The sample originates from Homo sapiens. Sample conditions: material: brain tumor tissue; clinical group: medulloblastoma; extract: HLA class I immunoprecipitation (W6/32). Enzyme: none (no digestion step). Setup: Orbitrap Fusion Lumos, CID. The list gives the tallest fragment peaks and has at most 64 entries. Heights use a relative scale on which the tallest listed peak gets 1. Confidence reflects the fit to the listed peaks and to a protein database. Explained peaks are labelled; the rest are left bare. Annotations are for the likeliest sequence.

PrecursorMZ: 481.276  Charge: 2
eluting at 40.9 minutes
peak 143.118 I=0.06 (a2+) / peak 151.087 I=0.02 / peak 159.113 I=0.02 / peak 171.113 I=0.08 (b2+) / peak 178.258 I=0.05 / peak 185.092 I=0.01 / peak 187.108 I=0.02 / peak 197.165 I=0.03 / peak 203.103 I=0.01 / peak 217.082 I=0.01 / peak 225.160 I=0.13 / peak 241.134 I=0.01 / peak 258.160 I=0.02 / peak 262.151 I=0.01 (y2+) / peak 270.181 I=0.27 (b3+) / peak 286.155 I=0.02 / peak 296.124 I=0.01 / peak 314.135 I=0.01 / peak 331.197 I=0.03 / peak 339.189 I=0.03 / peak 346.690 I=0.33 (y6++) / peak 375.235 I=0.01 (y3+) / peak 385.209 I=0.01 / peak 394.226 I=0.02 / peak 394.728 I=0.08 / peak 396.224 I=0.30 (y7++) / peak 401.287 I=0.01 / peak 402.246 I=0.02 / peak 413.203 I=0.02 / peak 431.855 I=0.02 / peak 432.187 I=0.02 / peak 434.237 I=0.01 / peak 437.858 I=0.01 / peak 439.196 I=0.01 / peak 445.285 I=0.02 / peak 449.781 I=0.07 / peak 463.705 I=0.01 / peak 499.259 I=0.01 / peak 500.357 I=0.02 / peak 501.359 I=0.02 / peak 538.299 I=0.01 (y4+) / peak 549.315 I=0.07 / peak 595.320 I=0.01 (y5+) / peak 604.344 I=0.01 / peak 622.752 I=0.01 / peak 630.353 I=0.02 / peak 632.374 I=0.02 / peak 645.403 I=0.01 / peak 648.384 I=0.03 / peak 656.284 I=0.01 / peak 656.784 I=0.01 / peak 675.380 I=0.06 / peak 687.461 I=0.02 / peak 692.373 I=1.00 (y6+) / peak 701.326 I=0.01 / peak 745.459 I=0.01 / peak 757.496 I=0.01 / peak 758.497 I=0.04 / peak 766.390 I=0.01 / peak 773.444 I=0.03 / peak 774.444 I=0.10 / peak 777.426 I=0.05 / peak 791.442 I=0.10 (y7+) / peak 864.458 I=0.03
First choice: AVVPGYISR, 0.99
Modifications: none
Chemical formula: C44H72N12O12
Theoretical neutral mass: 960.5393 Da
Cleavages seen: 6 of 8
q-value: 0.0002
Neutral mass: 960.537 Da
Residues whose order the peaks leave open: A1-V2, S8-R9